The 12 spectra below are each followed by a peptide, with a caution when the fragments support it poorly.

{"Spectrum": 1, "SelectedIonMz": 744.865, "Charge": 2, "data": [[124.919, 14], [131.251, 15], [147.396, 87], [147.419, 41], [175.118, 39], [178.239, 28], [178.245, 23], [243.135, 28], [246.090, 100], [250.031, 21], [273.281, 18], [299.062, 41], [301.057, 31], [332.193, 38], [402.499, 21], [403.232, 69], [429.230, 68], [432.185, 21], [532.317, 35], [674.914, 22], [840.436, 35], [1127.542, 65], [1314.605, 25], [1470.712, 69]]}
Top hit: MNVSAEGSPGRVER [90%]
Mods: none | Intensity explained: 44% | Bond coverage: 5 of 13 | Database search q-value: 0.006 | Protein: Inorganic pyrophosphatase (LOC113500459, A0A7E5W8Q6) | Residues: 293-306 | Neutral mass: 1487.715 Da
Assignments: {"175.118": "y1", "403.232": "y3", "429.230": "y8++", "246.090": "b2", "432.185": "b4", "1314.605": "b13", "840.436": "y8-NH3", "1127.542": "y11-NH3"}

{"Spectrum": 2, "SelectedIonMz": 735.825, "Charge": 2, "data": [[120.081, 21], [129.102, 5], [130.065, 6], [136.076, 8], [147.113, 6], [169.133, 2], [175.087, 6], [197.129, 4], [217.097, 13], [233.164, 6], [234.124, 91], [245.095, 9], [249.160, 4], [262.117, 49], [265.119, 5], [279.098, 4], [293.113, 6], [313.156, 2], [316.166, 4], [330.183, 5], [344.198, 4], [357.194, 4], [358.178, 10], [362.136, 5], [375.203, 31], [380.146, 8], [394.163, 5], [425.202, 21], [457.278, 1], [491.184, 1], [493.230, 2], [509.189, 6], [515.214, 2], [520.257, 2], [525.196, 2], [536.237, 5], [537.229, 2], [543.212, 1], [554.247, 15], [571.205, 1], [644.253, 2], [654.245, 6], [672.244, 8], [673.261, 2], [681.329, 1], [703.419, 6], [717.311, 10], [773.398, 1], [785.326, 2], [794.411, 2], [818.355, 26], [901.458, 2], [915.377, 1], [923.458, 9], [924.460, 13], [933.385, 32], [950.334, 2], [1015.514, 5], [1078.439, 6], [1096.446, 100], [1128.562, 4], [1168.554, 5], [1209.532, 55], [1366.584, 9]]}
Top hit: NFIYDTYEYDK [99%]
Mods: none | Intensity explained: 72% | Bond coverage: 8 of 10 | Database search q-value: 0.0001 | Protein: SID1 transmembrane family member 1-like isoform X1 (LOC113502501, A0A7E5WGR4) | Residues: 35-45 | Neutral mass: 1469.635 Da
Assignments: {"147.113": "y1", "425.202": "y3", "554.247": "y4", "717.311": "y5", "818.355": "y6", "933.385": "y7", "1096.446": "y8", "262.117": "b2", "375.203": "b3", "129.102": "y1-H2O", "536.237": "y4-H2O", "915.377": "y7-H2O", "1078.439": "y8-H2O", "245.095": "b2-NH3", "357.194": "b3-H2O", "358.178": "b3-NH3", "520.257": "b4-H2O", "234.124": "a2", "265.119": "int. TY", "279.098": "int. YD", "293.113": "int. YE", "362.136": "int. YDT-H2O", "380.146": "int. YDT", "394.163": "int. TYE", "493.230": "int. IYDT", "509.189": "int. DTYE", "543.212": "int. YDTY", "571.205": "int. YEYD", "120.081": "imm. F", "136.076": "imm. Y"}

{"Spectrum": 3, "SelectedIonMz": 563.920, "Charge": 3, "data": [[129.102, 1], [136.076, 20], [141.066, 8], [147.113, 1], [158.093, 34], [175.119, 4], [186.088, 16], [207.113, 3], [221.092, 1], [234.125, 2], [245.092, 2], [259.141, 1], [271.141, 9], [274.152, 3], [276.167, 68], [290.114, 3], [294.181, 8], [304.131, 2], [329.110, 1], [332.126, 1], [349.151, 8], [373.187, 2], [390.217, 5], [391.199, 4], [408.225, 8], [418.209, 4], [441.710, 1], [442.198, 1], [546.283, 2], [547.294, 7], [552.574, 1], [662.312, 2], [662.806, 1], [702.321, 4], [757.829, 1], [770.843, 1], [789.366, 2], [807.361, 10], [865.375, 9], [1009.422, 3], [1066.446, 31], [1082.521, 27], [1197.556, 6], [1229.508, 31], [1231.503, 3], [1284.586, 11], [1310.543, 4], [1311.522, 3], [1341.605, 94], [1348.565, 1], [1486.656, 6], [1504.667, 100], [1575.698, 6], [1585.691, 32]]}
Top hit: NAYGSDSIYGDRDTR [99%]
Mods: none | Intensity explained: 70% | Bond coverage: 12 of 14 | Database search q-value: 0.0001 | Protein: Zyxin (LOC113505824, A0A7E5WVZ7) | Residues: 121-135 | Neutral mass: 1688.738 Da
Assignments: {"175.119": "y1", "276.167": "y2", "391.199": "y3", "547.294": "y4", "274.152": "y4++", "662.312": "y5", "441.710": "y7++", "1082.521": "y9", "1197.556": "y10", "1284.586": "y11", "1341.605": "y12", "1504.667": "y13", "1575.698": "y14", "186.088": "b2", "349.151": "b3", "259.141": "y2-NH3", "373.187": "y3-H2O", "702.321": "y6-NH3", "865.375": "y7-NH3", "1486.656": "y13-H2O", "332.126": "b3-NH3", "158.093": "a2", "221.092": "int. YG", "136.076": "imm. Y"}

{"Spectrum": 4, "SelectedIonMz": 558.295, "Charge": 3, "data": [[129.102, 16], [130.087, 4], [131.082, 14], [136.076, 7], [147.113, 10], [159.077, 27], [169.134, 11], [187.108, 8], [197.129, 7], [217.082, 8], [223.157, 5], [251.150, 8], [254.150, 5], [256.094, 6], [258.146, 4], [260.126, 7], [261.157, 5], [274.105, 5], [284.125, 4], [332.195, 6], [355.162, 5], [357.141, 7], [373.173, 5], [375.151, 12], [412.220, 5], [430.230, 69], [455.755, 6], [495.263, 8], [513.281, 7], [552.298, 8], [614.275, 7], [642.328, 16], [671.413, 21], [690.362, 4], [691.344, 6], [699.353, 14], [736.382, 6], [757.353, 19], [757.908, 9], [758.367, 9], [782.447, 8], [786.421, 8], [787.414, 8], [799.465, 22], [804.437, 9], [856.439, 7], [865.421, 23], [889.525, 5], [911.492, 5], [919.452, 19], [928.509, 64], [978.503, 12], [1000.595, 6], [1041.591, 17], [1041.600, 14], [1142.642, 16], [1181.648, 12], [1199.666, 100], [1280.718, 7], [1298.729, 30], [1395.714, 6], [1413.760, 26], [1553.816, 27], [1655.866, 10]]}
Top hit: TGTDVGTIEQLKPGEK [99%]
Mods: none | Intensity explained: 69% | Bond coverage: 12 of 15 | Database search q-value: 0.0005 | Protein: Nesprin-1-like isoform X1 (LOC113497210, A0A7E5VVT2) | Residues: 9501-9516 | Neutral mass: 1671.863 Da
Assignments: {"147.113": "y1", "430.230": "y4", "671.413": "y6", "799.465": "y7", "928.509": "y8", "1041.591": "y9", "1142.642": "y10", "1199.666": "y11", "1298.729": "y12", "1413.760": "y13", "757.908": "y14++", "786.421": "y15++", "159.077": "b2", "260.126": "b3", "375.151": "b4", "129.102": "y1-H2O", "130.087": "y1-NH3", "258.146": "y2-H2O", "412.220": "y4-H2O", "782.447": "y7-NH3", "911.492": "y8-NH3", "455.755": "y8-H2O++", "1181.648": "y11-H2O", "1280.718": "y12-H2O", "1553.816": "y15-H2O", "357.141": "b4-H2O", "614.275": "b7-H2O", "690.362": "b14-H2O++", "131.082": "a2", "552.298": "p-H2O+++", "217.082": "int. TD", "256.094": "int. GTD-H2O", "274.105": "int. GTD", "284.125": "int. PGE", "373.173": "int. GTDV"}

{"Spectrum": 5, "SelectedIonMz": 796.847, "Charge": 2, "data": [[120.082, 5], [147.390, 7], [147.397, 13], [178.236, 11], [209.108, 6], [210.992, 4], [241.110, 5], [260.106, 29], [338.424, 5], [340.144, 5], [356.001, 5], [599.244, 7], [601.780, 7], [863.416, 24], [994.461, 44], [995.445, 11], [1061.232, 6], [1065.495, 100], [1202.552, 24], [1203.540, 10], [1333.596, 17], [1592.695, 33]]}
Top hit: MQMHAMNQFGNQR [90%]
Mods: none | Intensity explained: 78% | Bond coverage: 5 of 12 | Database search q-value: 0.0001 | Protein: Hrp65 protein-like (LOC113497793, A0A7E5VYF5) | Residues: 1-13 | Neutral mass: 1591.679 Da
Assignments: {"863.416": "y7", "994.461": "y8", "1065.495": "y9", "1202.552": "y10", "601.780": "y10++", "1333.596": "y11", "260.106": "b2", "599.244": "b5", "1592.695": "p", "340.144": "int. MHA", "120.082": "imm. F"}

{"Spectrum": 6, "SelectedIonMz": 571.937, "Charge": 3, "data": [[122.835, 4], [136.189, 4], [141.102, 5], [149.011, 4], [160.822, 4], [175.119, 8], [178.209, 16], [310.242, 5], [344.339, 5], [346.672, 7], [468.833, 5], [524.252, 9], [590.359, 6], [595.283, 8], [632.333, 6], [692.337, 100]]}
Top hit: EFELLQMMPASFDR [90%]
Mods: none | Intensity explained: 70% | Bond coverage: 5 of 13 | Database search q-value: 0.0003 | Protein: protein-tyrosine-phosphatase (LOC113497970, A0A7E5VZB1) | Residues: 876-889 | Neutral mass: 1712.789 Da
Assignments: {"175.119": "y1", "524.252": "y4", "595.283": "y5", "692.337": "y6", "346.672": "y6++", "632.333": "b5"}

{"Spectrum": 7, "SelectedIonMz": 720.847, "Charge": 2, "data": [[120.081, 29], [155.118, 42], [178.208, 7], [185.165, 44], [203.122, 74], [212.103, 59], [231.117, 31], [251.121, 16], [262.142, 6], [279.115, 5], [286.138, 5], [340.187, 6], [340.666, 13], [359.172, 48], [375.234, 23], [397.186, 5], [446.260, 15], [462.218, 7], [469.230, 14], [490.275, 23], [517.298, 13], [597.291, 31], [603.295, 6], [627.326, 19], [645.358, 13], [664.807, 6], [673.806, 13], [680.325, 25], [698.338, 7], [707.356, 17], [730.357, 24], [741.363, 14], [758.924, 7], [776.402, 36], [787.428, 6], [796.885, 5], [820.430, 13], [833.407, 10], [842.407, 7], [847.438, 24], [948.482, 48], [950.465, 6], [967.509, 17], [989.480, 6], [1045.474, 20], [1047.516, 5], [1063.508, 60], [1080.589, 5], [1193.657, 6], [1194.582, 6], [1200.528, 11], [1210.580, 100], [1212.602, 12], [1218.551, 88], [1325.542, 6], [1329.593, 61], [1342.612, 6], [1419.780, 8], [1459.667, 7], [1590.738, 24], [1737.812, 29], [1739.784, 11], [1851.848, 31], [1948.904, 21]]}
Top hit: VMFDTAMQAALDK [99%]
Mods: none | Intensity explained: 33% | Bond coverage: 9 of 12 | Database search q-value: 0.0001 | Protein: alpha-1,2-Mannosidase (LOC113500731, A0A7E5W9V0) | Residues: 438-450 | Neutral mass: 1439.679 Da
Assignments: {"262.142": "y2", "446.260": "y4", "517.298": "y5", "645.358": "y6", "776.402": "y7", "847.438": "y8", "948.482": "y9", "1063.508": "y10", "1210.580": "y11", "231.117": "b2", "203.122": "a2", "120.081": "imm. F"}

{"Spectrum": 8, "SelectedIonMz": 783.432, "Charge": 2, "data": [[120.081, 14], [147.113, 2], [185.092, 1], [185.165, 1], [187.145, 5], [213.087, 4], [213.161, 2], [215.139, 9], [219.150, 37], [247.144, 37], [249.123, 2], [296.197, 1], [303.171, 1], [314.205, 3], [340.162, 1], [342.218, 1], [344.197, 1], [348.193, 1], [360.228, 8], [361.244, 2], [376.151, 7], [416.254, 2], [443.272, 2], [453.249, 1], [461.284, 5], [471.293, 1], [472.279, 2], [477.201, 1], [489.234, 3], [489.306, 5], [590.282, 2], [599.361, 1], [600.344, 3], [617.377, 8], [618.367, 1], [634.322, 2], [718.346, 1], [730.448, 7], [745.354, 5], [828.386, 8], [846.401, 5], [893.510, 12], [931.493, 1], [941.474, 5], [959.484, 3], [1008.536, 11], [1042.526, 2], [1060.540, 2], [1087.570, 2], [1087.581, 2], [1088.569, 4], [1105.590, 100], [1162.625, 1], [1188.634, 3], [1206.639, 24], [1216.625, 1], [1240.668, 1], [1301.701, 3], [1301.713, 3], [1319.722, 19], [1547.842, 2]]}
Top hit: FVLTPDYIQQTIK [99%]
Mods: none | Intensity explained: 83% | Bond coverage: 9 of 12 | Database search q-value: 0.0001 | Neutral mass: 1564.849 Da
Assignments: {"147.113": "y1", "361.244": "y3", "489.306": "y4", "730.448": "y6", "893.510": "y7", "1008.536": "y8", "1105.590": "y9", "1206.639": "y10", "1319.722": "y11", "247.144": "b2", "360.228": "b3", "471.293": "y4-H2O", "472.279": "y4-NH3", "1087.581": "y9-H2O", "1088.569": "y9-NH3", "1188.634": "y10-H2O", "1301.713": "y11-H2O", "342.218": "b3-H2O", "931.493": "b8-H2O", "1060.540": "b9-NH3", "219.150": "a2", "185.092": "int. PD-CO", "185.165": "int. VL-CO", "187.145": "int. LT-CO", "213.087": "int. PD", "213.161": "int. VL", "215.139": "int. LT", "296.197": "int. VLT-H2O", "314.205": "int. VLT", "376.151": "int. PDY", "477.201": "int. TPDY", "489.234": "int. PDYI", "745.354": "int. PDYIQQ", "120.081": "imm. F"}

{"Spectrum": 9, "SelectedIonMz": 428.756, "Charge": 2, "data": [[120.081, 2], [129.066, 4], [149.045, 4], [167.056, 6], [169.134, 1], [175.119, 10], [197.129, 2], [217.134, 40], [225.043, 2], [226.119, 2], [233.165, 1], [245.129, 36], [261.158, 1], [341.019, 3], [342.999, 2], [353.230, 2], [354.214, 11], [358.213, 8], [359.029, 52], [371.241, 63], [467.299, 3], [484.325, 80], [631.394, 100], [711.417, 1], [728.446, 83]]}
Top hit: GAPFLPVR [99%]
Mods: none | Intensity explained: 87% | Bond coverage: 5 of 7 | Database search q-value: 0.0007 | Protein: tRNA (uracil(54)-C(5))-methyltransferase (LOC113501986, A0A7E5WEK1) | Residues: 540-547 | Neutral mass: 855.497 Da
Assignments: {"175.119": "y1", "371.241": "y3", "484.325": "y4", "631.394": "y5", "728.446": "y6", "129.066": "b2", "226.119": "b3", "353.230": "y3-H2O", "354.214": "y3-NH3", "467.299": "y4-NH3", "711.417": "y6-NH3", "169.134": "int. PV-CO", "197.129": "int. PV", "217.134": "int. PF-CO", "233.165": "int. FL-CO", "245.129": "int. PF", "261.158": "int. FL", "358.213": "int. PFL", "120.081": "imm. F"}

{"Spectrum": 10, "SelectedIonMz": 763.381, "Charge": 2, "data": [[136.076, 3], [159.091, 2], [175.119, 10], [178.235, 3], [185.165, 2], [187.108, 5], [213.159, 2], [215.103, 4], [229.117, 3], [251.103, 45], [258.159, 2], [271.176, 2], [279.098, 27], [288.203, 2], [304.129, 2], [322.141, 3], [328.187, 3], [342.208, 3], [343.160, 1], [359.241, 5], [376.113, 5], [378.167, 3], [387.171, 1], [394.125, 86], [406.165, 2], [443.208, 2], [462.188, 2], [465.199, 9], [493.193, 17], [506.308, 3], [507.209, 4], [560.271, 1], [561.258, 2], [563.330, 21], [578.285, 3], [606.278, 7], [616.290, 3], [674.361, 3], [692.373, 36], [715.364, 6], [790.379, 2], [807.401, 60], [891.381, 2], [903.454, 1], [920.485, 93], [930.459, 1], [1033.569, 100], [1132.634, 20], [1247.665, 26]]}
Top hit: DYDVLLDEGFALR [99%]
Mods: none | Intensity explained: 94% | Bond coverage: 11 of 12 | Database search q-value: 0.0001 | Protein: thioredoxin-dependent peroxiredoxin (LOC113495017, A0A7E5VM30) | Residues: 142-154 | Neutral mass: 1524.747 Da
Assignments: {"175.119": "y1", "288.203": "y2", "359.241": "y3", "506.308": "y4", "563.330": "y5", "692.373": "y6", "807.401": "y7", "920.485": "y8", "1033.569": "y9", "1132.634": "y10", "1247.665": "y11", "279.098": "b2", "394.125": "b3", "493.193": "b4", "606.278": "b5", "271.176": "y2-NH3", "674.361": "y6-H2O", "790.379": "y7-NH3", "903.454": "y8-NH3", "376.113": "b3-H2O", "251.103": "a2", "465.199": "a4", "578.285": "a5", "185.165": "int. VL-CO", "187.108": "int. DV-CO", "213.159": "int. VL", "215.103": "int. DV", "229.117": "int. LD", "328.187": "int. DVL", "378.167": "int. YDV", "136.076": "imm. Y"}

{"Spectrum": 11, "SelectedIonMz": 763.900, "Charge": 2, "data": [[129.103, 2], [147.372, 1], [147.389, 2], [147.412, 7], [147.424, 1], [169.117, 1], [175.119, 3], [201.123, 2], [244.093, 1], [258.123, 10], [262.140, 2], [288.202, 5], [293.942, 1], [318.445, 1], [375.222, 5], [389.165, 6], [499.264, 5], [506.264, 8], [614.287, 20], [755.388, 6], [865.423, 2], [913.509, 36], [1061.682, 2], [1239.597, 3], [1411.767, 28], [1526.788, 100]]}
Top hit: DLRNDPATINELR [90%]
Mods: none | Intensity explained: 84% | Bond coverage: 5 of 12 | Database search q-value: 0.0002 | Neutral mass: 1525.785 Da
Assignments: {"175.119": "y1", "288.202": "y2", "913.509": "y8", "1411.767": "y12", "499.264": "b4", "614.287": "b5", "1239.597": "b11", "506.264": "y9-NH3++", "865.423": "b8-H2O", "201.123": "a2", "755.388": "p-NH3++", "1526.788": "p", "244.093": "int. NE"}

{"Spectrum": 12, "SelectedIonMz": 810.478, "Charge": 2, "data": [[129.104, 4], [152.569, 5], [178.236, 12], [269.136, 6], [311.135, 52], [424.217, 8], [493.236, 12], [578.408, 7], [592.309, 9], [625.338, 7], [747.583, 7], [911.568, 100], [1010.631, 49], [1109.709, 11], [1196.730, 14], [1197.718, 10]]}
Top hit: [Gln->pyro-Glu]-QAQISVVPSAAALIIR [45%]; alternatively [Gln->pyro-Glu]-QAQISVVPSAAALLIR [45%]
The I/L forms fit the peaks equally well.
Neutral mass: 1618.941 Da
Assignments for the first candidate: {"911.568": "y9", "1010.631": "y10", "1109.709": "y11", "1196.730": "y12", "311.135": "b3", "424.217": "b4", "493.236": "b5-H2O", "592.309": "b6-H2O"}

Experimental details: Organisms in this study: Spodoptera frugiperda and Trichoplusia ni. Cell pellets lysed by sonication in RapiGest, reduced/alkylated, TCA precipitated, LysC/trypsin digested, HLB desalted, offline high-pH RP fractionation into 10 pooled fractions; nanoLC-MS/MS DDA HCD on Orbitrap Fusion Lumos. Digest: trypsin. Charge deconvolution was applied to those fragments whose charge was readable.